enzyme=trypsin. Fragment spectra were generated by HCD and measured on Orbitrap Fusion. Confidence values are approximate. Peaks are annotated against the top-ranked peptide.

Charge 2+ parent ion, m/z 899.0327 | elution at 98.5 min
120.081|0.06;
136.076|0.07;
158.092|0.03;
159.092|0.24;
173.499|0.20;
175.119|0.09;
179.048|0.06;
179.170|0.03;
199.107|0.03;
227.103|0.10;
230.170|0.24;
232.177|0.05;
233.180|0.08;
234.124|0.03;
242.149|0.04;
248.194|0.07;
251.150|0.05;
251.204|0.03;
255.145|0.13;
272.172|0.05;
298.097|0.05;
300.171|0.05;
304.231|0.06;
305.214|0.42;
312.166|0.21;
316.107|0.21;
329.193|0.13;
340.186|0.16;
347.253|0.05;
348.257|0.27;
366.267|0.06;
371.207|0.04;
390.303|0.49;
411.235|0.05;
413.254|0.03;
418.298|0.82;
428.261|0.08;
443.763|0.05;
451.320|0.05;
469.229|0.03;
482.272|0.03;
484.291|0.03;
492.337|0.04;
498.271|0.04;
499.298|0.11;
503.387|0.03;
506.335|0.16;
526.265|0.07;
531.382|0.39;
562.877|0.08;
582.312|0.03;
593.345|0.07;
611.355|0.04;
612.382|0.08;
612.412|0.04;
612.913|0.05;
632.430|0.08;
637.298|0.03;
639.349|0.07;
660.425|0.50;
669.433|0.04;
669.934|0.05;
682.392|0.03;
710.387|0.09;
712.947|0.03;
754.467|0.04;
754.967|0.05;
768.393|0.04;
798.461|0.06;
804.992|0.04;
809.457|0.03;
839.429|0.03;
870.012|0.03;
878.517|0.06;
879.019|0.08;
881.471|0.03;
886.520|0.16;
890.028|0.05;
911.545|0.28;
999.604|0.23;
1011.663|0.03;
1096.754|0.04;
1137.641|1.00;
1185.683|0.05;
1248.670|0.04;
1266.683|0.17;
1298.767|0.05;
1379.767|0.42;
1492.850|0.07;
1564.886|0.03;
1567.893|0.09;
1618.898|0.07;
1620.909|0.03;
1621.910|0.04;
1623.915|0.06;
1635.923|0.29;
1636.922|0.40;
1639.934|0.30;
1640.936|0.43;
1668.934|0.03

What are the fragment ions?
| m/z | ion |
|---|---|
| 158.092 | y1-NH3 |
| 159.092 | immonium W |
| 175.119 | y1 |
| 199.107 | int. EP-CO |
| 227.103 | int. EP |
| 255.145 | y2-NH3 |
| 272.172 | y2 |
| 300.171 | int. LW |
| 305.214 | tag ion |
| 312.166 | y3-NH3 |
| 329.193 | y3 |
| 340.186 | int. LEP |
| 371.207 | int. WLA |
| 390.303 | a1 |
| 411.235 | y4-NH3 |
| 413.254 | int. LWL |
| 418.298 | b1 |
| 428.261 | y4 |
| 469.229 | int. LEPE |
| 482.272 | y5-NH3 |
| 484.291 | int. LWLA |
| 499.298 | y5 |
| 503.387 | a2 |
| 526.265 | int. PELW |
| 531.382 | b2 |
| 612.382 | y6 |
| 632.430 | a3 |
| 639.349 | int. PELWL |
| 660.425 | b3 |
| 710.387 | int. PELWLA |
| 798.461 | y7 |
| 886.520 | b5 |
| 890.028 | precursor-H2O^2+ |
| 911.545 | y8 |
| 999.604 | b6 |
| 1137.641 | y10 |
| 1185.683 | b7 |
| 1248.670 | y11-H2O |
| 1266.683 | y11 |
| 1298.767 | b8 |
| 1379.767 | y12 |

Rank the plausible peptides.
(tmtpro)-ILEPELWLAVGPR
Confidence: 0.99
Alternative assignments: none in contention

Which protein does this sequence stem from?
Fucose kinase (Fcsk, A0ABK0LNN2), residues 804 to 816.

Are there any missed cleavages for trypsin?
Zero.

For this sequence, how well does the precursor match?
The m/z calculates to 899.0333, so the error is -0.7 ppm.